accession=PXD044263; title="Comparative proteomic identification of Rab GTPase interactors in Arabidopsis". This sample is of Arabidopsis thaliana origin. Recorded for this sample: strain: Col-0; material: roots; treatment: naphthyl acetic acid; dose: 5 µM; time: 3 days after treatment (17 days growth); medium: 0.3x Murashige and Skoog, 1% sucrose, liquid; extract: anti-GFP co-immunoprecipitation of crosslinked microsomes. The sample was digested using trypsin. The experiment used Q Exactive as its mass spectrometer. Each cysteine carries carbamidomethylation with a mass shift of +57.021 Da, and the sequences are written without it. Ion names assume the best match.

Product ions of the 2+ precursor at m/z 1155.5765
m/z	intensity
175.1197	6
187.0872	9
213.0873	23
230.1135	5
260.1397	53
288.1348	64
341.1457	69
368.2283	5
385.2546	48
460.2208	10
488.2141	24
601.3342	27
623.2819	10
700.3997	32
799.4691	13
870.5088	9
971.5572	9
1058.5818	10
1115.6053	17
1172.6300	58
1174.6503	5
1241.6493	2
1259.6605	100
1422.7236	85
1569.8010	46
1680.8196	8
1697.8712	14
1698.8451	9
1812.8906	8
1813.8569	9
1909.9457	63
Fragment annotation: 175.1197 (y1 +R); 385.2546 (y3 +PL); 601.3342 (y5 +SE); 700.3997 (y6 +V); 799.4691 (y7 +V); 870.5088 (y8 +A); 971.5572 (y9 +T); 1058.5818 (y10 +S); 1115.6053 (y11 +G); 1172.6300 (y12 +G); 1259.6605 (y13 +S); 1422.7236 (y14 +Y); 1569.8010 (y15 +F); 1697.8712 (y16 +Q); 1812.8906 (y17 +D); 1909.9457 (y18 +P); 288.1348 (b2 +TW); 368.2283 (y3-NH3); 1241.6493 (y13-H2O); 1680.8196 (y16-NH3); 260.1397 (a2); 213.0873 (internal PD); 341.1457 (internal PDQ); 488.2141 (internal PDQF)
Best candidate: TWLPDQFYSGGSTAVVSEPLR (99%)
Mods: none
Monoisotopic mass: 2309.1328 Da
Precursor error: +2.4 ppm
Matched intensity: 94%
Bonds covered: 17 of 20
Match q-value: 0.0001
Measured neutral mass: 2309.138 Da